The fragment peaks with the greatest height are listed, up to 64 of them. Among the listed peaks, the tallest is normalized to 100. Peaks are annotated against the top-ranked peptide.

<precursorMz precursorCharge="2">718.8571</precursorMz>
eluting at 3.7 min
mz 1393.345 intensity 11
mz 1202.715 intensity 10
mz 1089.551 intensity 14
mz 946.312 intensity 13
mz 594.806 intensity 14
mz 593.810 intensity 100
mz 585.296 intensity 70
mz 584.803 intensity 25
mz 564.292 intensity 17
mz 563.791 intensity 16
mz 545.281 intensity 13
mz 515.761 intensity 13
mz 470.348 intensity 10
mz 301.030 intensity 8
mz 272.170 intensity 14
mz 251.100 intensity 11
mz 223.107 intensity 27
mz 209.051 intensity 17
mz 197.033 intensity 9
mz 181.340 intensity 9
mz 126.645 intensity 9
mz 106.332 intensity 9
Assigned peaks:
y2 +PR	272.170
y10	1089.551
y10^2	545.281
y11^2 +P	593.810
b2 +SY	251.100
y11-17^2	585.296
a2	223.107
Suggested sequence: SYPPGQHGQGRPR (90%)
Modified residues: none | Formula: C61H93N23O18 | Theoretical neutral mass: 1435.7069 Da | Backbone bonds with an ion: 3 of 12 | Protein match: Small ribosomal subunit protein uS4 (rpsD, A0A0K2G9P3) | Residues: 37-49 | Order taken from the database: S1-Y2, P4-R11, P12-R13

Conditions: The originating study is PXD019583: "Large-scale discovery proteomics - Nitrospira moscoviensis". Taxonomy: Nitrospira moscoviensis. Experimental condition: run type: fraction series; strain: M-1; genome: NZ_CP011801.1; material: cells; medium: NOB mineral salts medium with nitrite; setting: membrane bioreactor, steady state; extract: soluble protein fraction, high pH reversed-phase fractionated; fraction: high pH fraction 3. The digestion used trypsin. The measurements were made on Q Exactive.